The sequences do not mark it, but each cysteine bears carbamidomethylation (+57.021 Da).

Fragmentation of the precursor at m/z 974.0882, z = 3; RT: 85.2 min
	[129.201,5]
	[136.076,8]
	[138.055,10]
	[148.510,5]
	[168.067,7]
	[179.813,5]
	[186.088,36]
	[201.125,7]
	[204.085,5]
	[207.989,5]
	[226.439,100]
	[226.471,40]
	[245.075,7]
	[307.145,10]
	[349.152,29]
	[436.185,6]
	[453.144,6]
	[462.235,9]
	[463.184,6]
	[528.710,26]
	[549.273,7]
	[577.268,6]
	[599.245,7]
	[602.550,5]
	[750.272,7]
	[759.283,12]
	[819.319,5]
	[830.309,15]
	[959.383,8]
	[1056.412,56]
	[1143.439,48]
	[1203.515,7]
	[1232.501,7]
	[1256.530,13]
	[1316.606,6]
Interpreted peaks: imm. Y = 136.076 | b2 = 186.088 | internal LS = 201.125 | internal DE = 245.075 | y2 = 307.145 | b3 = 349.152 | y3 = 436.185 | internal CYE = 453.144 | b4 = 462.235 | y8++ = 528.710 | b5 = 549.273 | y4 = 599.245 | internal PEACYE = 750.272 | y5 = 759.283 | y6 = 830.309 | y8 = 1056.412 | y9 = 1143.439 | y10 = 1256.530
Interpretation: GQYLSLDTEVDEENALSPEACYECK
Estimated confidence: 99%
Modified residues: only the fixed ones; Formula: C122H186N30O49S2; Share of listed intensity explained: 57%; Protein: Fibrillin-2 (FBN2, P35556); Taxon: Homo sapiens; Precursor neutral mass: 2919.243 Da; Order not fixed by the main ion series: G1-Q2, L6-A15, P18-E19, C24-K25

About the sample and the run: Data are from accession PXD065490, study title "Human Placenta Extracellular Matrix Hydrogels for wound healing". The sample was prepared from Homo sapiens. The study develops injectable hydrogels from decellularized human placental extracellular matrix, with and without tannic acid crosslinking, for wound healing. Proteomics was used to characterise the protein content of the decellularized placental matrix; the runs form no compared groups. Placental ECM proteins extracted, trypsin digested, C18 desalted; label-free reverse-phase nanoLC (Vanquish Neo) on Orbitrap Exploris 480 with FAIMS Pro. Conditions of this sample: material: decellularized placental extracellular matrix. Digestion protease: trypsin. The peptides were measured on Orbitrap Exploris 480.